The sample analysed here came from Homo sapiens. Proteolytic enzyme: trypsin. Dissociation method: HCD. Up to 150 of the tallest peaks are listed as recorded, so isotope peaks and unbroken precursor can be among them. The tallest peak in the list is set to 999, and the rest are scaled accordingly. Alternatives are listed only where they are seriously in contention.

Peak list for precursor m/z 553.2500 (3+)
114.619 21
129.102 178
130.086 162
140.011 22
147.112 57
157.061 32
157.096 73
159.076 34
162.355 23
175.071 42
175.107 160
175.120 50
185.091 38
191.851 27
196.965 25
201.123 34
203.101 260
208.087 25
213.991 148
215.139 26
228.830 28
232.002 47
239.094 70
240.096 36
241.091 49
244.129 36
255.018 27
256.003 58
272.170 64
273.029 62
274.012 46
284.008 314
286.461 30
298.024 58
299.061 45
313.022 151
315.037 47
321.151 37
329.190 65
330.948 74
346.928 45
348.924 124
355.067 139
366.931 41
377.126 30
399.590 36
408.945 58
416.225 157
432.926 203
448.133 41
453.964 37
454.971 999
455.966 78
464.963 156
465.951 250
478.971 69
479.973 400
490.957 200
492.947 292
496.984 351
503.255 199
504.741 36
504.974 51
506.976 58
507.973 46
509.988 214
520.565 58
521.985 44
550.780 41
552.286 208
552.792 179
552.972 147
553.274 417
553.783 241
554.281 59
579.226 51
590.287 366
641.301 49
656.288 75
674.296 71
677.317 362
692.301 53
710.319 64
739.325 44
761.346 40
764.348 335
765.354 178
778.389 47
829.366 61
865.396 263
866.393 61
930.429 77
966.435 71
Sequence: TTSSSDLTTSSSSSGPR
ID confidence: very likely
Mods: none | Formula: C63H108N20O32 | Calculated monoisotopic mass: 1656.7439 Da | From protein: DDB1- and CUL4-associated factor 10 (DCAF10, Q5QP82) | Position in protein: 347-363 | Taxon: Homo sapiens | Measured neutral mass: 1656.728 Da | Residues the ladder does not order: S5-D6
Peak identities: a2 (175.107), y1 (175.120), b2-18 (185.091), b2 (203.101), y2 (272.170), y3 (329.190), internal SSSD (377.126), y4 (416.225), y5 (503.255), b6 (579.226), y6 (590.287), y13^2 (641.301), b7-18 (674.296), y7 (677.317), b7 (692.301), y8 (764.348), y8 M+1 (765.354), y9 (865.396), y9 M+1 (866.393), y10 (966.435)